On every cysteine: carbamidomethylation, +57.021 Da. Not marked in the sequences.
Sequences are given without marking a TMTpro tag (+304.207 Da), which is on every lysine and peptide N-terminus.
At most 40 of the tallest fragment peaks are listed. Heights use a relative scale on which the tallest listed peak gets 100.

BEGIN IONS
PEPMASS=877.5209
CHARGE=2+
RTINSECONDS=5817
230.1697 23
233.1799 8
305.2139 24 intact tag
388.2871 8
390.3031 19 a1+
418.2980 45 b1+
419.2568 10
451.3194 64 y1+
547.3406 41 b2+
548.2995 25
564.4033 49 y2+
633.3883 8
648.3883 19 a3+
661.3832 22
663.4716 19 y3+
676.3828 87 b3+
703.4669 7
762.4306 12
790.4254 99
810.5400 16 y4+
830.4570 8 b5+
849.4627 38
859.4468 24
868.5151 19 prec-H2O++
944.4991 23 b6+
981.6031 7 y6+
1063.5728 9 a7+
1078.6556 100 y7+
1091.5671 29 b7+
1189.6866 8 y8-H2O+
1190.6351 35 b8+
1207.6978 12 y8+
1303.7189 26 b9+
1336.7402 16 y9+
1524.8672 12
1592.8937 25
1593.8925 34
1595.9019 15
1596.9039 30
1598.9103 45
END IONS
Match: LEEPGNFVLK [99%]
Modified residues: only the fixed ones; Chemical formula: C69[13C]14H134N14[15N]4O22; Calculated monoisotopic mass: 1753.0271 Da; Precursor mass error: +0.1 ppm; Bonds covered: 9 of 9; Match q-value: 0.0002; Organism: Homo sapiens

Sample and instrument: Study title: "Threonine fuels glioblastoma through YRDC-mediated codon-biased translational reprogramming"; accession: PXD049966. The sample was taken from Homo sapiens. Recorded for this sample: strain: GSC456; material: glioblastoma stem cells; health: glioblastoma; fraction: 04. Cleavage enzyme: trypsin. MS2 spectra: HCD, acquired on Orbitrap Fusion Lumos.